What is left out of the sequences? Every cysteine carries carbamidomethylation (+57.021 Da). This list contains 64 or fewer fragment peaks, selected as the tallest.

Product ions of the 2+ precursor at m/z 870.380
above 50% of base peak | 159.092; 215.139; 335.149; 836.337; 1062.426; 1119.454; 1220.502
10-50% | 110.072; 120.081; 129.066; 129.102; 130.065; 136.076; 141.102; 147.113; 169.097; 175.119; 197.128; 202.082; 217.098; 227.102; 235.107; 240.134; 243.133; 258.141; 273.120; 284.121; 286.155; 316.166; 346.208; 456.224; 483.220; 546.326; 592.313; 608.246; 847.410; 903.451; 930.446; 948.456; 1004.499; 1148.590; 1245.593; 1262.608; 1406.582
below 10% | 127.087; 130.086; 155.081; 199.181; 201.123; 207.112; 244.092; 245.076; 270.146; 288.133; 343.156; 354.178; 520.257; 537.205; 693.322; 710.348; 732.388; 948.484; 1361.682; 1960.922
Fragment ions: y1 at 175.119, y2 at 335.149, y4 at 537.205, y5 at 608.246, y7 at 836.337, y9 at 1062.426, y10 at 1119.454, y11 at 1220.502, y12 at 1406.582, b2 at 235.107, b4 at 520.257, b2-H2O at 217.098, b3-H2O at 316.166, a2 at 207.112, int GP-CO at 127.087, int GP at 155.081, int PE at 227.102, int GPE at 284.121, int VW at 286.155, int WT at 288.133, immonium F at 120.081, immonium W at 159.092
Putative peptide: FSVWTGPEPMASDCR (confidence 99%)
Chemical formula: C75H110N20O24S2; Monoisotopic mass: 1738.7443 Da; Order taken from the database: F1-S2, P7-E8, P9-M10, S12-D13

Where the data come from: The study covers Spodoptera frugiperda and Trichoplusia ni. Conditions of this sample: strain: Sf21; material: cells; extract: tryptic peptides, high pH reversed-phase prefractionated; method: MaxQuant Andromeda peak list, HCD FTMS. The proteins were cleaved with trypsin. Peaks come from MaxQuant's processed lists, in which most multiply charged fragments are given as 1+.